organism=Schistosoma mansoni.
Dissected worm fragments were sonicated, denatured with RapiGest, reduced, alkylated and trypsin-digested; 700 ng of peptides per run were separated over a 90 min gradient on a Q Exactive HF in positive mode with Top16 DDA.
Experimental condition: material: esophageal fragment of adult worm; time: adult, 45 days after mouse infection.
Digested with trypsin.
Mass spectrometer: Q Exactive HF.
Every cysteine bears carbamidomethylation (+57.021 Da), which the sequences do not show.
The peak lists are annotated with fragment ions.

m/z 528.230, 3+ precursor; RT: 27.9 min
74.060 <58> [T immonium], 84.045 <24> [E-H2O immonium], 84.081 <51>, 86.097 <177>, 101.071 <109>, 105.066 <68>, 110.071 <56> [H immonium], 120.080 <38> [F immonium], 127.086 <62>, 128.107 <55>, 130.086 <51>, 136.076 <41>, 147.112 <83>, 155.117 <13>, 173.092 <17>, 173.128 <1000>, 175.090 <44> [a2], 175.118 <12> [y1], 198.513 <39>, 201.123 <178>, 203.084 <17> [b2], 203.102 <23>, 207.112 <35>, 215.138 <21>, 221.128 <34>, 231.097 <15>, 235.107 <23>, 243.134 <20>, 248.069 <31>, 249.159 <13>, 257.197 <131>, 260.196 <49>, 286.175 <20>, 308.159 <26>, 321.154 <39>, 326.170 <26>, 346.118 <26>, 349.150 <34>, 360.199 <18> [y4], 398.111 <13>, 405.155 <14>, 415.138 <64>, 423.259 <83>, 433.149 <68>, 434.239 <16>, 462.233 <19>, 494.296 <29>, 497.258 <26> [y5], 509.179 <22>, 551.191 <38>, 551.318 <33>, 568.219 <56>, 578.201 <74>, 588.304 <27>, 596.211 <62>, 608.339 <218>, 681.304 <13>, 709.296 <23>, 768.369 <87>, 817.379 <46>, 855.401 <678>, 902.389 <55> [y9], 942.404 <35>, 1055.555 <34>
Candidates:
- AMTETFGSTCHGAGR - high
Mods: only the fixed ones | Calculated mass: 1581.6664 Da | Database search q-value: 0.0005 | Protein match: RNA-splicing ligase RtcB homolog (A0A3Q0KHV1) | Location: 418-432 | Species: Schistosoma mansoni
Likely interfering peptide: TVSCGGAYIK/2 at m/z 528.26, with y1 147.112, b2 201.123, y2 260.196, y3 423.259, y4 494.296, y5 551.318, y6 608.339, y7 768.369, y8 855.401